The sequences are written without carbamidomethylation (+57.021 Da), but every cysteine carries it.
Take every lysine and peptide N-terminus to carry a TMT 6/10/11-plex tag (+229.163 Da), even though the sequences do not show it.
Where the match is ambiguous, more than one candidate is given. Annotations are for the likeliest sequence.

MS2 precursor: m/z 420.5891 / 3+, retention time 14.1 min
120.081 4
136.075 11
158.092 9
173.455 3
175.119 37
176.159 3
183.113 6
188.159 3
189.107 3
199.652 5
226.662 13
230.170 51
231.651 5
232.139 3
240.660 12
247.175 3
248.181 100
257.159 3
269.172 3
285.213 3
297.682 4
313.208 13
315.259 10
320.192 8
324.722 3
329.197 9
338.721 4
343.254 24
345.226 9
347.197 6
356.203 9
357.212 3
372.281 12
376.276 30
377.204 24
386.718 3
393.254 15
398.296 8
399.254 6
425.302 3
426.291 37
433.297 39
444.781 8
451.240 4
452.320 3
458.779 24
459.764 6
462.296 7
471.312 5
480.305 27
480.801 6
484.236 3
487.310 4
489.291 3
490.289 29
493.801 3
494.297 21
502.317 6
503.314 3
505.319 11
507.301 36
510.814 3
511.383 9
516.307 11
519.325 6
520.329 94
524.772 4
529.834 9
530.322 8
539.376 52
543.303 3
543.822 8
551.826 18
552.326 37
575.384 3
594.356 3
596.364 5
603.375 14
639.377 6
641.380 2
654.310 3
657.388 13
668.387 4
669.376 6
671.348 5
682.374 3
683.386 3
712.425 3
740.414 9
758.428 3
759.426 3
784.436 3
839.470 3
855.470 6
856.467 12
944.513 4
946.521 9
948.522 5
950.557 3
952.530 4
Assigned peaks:
* 230.170 = cleaved tag
* 320.192 = y4-H2O++
* 329.197 = y4++
* 376.276 = y1+
* 377.204 = b1+
* 399.254 = p-CH4SO+++
* 426.291 = b2-CH4SO+
* 433.297 = y2+
* 462.296 = a2+
* 490.289 = b2+
* 502.317 = y3-H2O+
* 520.329 = y3+
* 539.376 = b3-CH4SO+
* 575.384 = a3+
* 603.375 = b3+
* 639.377 = y4-H2O+
* 657.388 = y4+
Possible identities:
* M[+15.9949]ILHSGK [0.99]
Mods: oxidation on M1
Formula: C50[13C]8H100N12[15N]2O14S
Matched intensity: 37%
Bond coverage: 6 of 6
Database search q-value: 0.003
Measured neutral mass: 1258.745 Da
Residues whose order the peaks leave open: none

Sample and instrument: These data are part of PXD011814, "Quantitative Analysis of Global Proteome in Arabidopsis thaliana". The sample was taken from Arabidopsis thaliana. Quantitative proteomics of Arabidopsis thaliana seedlings comparing the gr1 mutant with wild type. Samples were TMT 6-plex labelled, pooled and fractionated by high pH reverse-phase HPLC, so each run is one fraction of the mixed sample. The sample: material: seedling. The proteins underwent trypsin digestion. Run on Q Exactive, fragmented with HCD.